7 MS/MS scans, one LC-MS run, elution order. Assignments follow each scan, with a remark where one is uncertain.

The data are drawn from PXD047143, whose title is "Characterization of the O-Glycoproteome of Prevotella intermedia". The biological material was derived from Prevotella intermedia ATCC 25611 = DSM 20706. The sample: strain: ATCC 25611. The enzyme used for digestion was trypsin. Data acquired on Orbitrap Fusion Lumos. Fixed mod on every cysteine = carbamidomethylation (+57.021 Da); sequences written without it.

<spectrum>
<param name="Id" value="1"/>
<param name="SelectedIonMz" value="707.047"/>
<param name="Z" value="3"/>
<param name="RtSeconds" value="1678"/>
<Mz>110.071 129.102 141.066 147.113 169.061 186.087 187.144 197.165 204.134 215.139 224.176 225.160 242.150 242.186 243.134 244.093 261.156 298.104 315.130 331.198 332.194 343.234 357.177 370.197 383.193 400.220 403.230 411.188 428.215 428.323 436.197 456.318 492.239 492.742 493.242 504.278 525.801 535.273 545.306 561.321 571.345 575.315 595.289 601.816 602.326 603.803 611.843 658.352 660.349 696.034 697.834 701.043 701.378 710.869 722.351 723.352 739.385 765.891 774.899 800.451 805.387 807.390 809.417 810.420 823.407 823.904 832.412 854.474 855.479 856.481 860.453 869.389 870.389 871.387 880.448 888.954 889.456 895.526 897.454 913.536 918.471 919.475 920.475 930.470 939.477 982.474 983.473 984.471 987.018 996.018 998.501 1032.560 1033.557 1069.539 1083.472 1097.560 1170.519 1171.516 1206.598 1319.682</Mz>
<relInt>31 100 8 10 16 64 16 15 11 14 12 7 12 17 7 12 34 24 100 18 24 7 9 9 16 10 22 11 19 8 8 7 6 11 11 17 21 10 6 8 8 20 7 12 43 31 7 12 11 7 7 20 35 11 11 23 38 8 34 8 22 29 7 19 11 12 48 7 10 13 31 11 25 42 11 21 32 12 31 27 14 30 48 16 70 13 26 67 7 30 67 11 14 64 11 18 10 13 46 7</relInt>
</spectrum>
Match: KLTLDGATIHATSAHGLE[Methyl]NR
Assignment confidence: probable, 85%
Competing matches: anything else [outside chance, 15%]
Calculated monoisotopic mass: 2118.1182 Da
Fragment annotation:
939.477: y18++
998.501: y9
1069.539: y10
832.412: y16++
1206.598: y11
602.326: y5
739.385: y6
701.378: p-NH3+++
774.899: y15++
889.456: y17++ iso1
110.071: imm(H)
603.803: y11++
897.454: y8
996.018: y19++
913.536: b9
888.954: y17++
525.801: b10++
701.043: p-H2O+++
428.215: GLE[Methyl]N internal
810.420: y7
242.186: b2
930.470: y18-H2O++
187.144: LT-CO internal
215.139: LT internal
823.904: y16-NH3++
224.176: b2-H2O
244.093: DGA internal
895.526: b9-H2O
823.407: y16-H2O++
722.351: y6-NH3
660.349: y12++
880.448: y17-NH3++
710.869: y13++
535.273: y10++
370.197: y6++
357.177: LDGA internal
765.891: y15-H2O++
561.321: b11++
428.323: a4
571.345: b5
800.451: b8
1319.682: y12
595.289: y11-NH3++
987.018: y19-H2O++
611.843: b12++
343.234: b3
456.318: b4
225.160: b2-NH3
545.306: y4

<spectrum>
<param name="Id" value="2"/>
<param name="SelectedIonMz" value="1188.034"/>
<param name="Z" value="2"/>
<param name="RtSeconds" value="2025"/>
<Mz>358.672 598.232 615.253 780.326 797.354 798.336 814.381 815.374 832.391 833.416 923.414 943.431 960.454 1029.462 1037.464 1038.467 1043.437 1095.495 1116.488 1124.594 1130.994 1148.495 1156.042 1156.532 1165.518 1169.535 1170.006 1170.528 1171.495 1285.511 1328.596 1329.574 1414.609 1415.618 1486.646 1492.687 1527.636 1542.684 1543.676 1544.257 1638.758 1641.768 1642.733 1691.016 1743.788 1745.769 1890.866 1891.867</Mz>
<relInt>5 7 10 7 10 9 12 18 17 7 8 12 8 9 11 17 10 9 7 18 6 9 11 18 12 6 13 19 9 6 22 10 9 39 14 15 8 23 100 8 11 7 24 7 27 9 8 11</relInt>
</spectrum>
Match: NANGGAFTVGASYQNNDM[Oxidation]TIAN[Deamidated]K
Assignment confidence: uncertain, 50%
Competing matches: NANGGAFTVGASYQNN[Deamidated]DM[Oxidation]TIANK [uncertain, 40%]
Positional isomers that this scan does not fully resolve.
Fragment annotation, assuming the first:
1543.676: y14
1415.618: y12
1743.788: y16
1642.733: y15
1328.596: y11
815.374: b9-NH3
832.391: b9
1038.467: y20++
1486.646: y13
1165.518: y10
814.381: b9-H2O
943.431: b11-NH3
1156.042: p-CH4SO++
1037.464: y9
1891.867: y17 iso1
615.253: b7-NH3
1148.495: y10-NH3
1029.462: b12-H2O
1095.495: y21++
960.454: b11
1890.866: y17
923.414: y8
1130.994: y22++

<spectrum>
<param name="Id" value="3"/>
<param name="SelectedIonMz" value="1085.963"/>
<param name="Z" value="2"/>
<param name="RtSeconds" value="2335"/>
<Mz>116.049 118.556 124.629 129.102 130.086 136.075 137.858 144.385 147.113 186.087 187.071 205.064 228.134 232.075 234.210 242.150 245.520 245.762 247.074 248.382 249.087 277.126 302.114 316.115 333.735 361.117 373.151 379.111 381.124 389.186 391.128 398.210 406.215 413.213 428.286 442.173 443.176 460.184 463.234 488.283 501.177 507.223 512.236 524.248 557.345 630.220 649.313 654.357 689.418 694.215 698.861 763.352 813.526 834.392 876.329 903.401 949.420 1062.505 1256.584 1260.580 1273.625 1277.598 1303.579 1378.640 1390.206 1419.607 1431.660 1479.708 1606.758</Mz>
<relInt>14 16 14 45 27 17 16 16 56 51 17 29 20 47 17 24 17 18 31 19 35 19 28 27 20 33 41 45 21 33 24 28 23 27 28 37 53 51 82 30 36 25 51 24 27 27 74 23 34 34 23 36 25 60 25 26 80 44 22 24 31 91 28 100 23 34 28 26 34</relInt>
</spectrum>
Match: [Carbamyl]-MGM[Oxidation]GEEVTSQIDANWGQMK
Assignment confidence: favoured, 75%
Competing matches: anything else [outside chance, 25%]
Fragment annotation:
1378.640: y12
1277.598: y11
463.234: y4
949.420: y8
649.313: y5
834.392: y7
147.113: y1
232.075: b2
129.102: y1-H2O
379.111: b3
1062.505: y9
763.352: y6
501.177: b5-CH4SO
1606.758: y14
694.215: b6
389.186: y3-NH3
630.220: b6-CH4SO
130.086: y1-NH3
316.115: GEE internal
876.329: b8-H2O
391.128: GM[Oxidation]GE internal
406.215: y3

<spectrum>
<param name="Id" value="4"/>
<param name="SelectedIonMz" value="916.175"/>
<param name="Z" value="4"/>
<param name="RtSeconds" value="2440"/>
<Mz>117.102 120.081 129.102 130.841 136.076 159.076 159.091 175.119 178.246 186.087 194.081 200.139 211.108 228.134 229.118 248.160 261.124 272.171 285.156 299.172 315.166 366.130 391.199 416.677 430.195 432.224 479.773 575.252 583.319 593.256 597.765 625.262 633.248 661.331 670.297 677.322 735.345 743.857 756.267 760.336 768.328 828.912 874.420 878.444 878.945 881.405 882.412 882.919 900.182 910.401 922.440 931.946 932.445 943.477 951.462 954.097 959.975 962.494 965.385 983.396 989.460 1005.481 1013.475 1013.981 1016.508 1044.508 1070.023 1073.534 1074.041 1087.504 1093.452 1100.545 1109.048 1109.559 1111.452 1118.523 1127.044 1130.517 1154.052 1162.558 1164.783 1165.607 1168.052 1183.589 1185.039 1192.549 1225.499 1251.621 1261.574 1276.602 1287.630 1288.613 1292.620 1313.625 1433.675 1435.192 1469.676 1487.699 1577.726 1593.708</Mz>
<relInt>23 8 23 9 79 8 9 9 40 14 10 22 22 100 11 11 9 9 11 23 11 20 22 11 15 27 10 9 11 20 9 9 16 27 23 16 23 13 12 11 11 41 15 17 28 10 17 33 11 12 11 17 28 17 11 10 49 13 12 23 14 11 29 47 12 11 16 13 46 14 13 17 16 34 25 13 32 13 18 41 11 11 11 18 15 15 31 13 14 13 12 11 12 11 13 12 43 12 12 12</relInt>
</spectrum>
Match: VQSDYSSTDAGNLANLYVGLCYAHQEKPNW[Dioxidation]TK
Assignment confidence: probable, 85%
Competing matches: anything else [outside chance, 15%]
Calculated monoisotopic mass: 3660.6791 Da
Fragment annotation:
228.134: b2
136.076: imm(Y)
1013.981: y16++ iso1
1162.558: y19++
882.919: y14++ iso1
1127.044: y18++
1225.499: b12
1013.475: y16++
932.445: y15++ iso1
1111.452: b11
983.396: b9
129.102: y1-H2O
299.172: NLA internal
200.139: a2
391.199: NLY internal
211.108: b2-NH3
366.130: SDY internal
593.256: b5
1154.052: y19-NH3++
882.412: y14++
931.946: y15++
1070.023: y17++
677.322: y5
430.195: b4
1118.523: y18-NH3++
1093.452: b11-H2O
1433.675: y11
1593.708: y12
965.385: b9-H2O
315.166: b3
248.160: y2
285.156: GNL internal
1044.508: y8-H2O
159.091: imm(W)

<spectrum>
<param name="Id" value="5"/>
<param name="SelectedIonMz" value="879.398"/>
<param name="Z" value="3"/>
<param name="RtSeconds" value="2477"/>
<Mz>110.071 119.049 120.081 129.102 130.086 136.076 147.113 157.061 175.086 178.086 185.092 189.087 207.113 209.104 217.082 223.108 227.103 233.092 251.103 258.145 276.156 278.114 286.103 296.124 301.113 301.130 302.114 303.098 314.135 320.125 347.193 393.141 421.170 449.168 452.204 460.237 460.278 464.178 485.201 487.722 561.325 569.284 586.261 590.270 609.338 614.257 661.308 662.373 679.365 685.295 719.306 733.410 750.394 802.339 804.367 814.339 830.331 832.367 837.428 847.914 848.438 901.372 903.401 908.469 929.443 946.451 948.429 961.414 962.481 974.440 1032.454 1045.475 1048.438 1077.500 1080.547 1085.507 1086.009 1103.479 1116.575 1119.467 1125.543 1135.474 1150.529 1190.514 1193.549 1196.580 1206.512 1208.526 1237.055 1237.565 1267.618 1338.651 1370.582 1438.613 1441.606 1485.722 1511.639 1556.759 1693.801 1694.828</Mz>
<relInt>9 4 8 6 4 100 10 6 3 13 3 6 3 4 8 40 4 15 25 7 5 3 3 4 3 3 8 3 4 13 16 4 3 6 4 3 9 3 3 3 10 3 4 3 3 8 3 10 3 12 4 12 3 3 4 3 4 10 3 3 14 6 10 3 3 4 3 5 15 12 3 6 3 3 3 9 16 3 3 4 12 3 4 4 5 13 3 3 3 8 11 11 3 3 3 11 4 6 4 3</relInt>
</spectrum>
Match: unassigned

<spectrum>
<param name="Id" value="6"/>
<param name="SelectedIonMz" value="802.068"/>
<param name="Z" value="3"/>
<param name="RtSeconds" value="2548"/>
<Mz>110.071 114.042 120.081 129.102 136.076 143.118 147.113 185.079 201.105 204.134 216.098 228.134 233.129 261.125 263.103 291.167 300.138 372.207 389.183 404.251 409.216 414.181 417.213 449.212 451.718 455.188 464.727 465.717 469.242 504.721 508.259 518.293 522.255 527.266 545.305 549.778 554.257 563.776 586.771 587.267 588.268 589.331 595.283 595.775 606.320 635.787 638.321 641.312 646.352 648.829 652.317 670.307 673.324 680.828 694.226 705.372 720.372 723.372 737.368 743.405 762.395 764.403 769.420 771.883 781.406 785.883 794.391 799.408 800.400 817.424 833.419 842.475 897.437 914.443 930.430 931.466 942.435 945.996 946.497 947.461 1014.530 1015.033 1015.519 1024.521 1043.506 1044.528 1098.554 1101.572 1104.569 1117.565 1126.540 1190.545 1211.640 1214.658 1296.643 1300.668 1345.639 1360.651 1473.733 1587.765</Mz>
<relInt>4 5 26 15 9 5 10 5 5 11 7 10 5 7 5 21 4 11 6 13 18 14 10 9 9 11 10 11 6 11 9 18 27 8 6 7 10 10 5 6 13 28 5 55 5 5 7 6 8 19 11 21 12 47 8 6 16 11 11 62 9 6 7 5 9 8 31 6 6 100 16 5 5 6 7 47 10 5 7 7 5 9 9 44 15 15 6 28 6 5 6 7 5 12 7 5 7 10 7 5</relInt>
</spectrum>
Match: FN[Deamidated]NHRPYLM[Oxidation]LGINPMANLSGK
Assignment confidence: probable, 90%
Competing matches: FNN[Deamidated]HRPYLM[Oxidation]LGINPMANLSGK [outside chance, 5%]
Positional isomers that this scan does not fully resolve.
Calculated monoisotopic mass: 2403.1828 Da
Fragment annotation, assuming the first:
817.424: y8
595.775: b9++
931.466: y9
680.828: b11++
794.391: b13++
589.331: y6
1101.572: y11
522.255: b8++
120.081: imm(F)
670.307: b5
291.167: y3
409.216: y8++
518.293: y5
720.372: y7
1043.506: b8
129.102: y1-H2O
414.181: NPMA internal
404.251: y4
1214.658: y12
204.134: y2
465.717: b7++
652.317: b10++
737.368: b12++
1360.651: b11
147.113: y1
228.134: IN internal
136.076: imm(Y)
1015.033: y18++ iso1
527.266: PMANL internal
785.883: b13-NH3++
1190.545: b9
1296.643: b11-CH4SO
946.497: y17++ iso1
1473.733: b12
930.430: b7
261.125: PY internal
914.443: y9-NH3
587.267: b9-NH3++
800.400: y8-NH3
1126.540: b9-CH4SO
799.408: y8-H2O
233.129: PY-CO internal
1587.765: b13
586.771: b9-H2O++
945.996: y17++
263.103: b2
1014.530: y18++
110.071: imm(H)
300.138: PMA internal

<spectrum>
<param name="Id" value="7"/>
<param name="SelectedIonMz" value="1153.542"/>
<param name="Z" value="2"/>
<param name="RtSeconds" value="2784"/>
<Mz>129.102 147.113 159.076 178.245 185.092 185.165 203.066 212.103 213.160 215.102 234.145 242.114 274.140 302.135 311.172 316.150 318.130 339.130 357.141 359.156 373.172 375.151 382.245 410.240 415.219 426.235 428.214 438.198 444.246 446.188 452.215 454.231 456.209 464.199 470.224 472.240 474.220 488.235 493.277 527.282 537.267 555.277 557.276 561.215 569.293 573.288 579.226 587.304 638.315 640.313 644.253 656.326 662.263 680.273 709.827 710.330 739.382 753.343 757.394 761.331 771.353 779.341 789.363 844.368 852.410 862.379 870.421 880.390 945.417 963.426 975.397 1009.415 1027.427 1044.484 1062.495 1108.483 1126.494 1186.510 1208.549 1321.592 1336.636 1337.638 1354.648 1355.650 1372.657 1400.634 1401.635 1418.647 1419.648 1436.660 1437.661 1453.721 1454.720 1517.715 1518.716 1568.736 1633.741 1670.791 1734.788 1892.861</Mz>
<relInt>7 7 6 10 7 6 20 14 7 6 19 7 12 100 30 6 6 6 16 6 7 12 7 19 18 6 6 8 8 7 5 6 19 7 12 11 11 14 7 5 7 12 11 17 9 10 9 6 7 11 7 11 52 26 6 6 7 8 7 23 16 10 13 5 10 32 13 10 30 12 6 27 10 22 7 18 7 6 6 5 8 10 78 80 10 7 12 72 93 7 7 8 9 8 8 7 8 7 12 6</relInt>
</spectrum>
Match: unassigned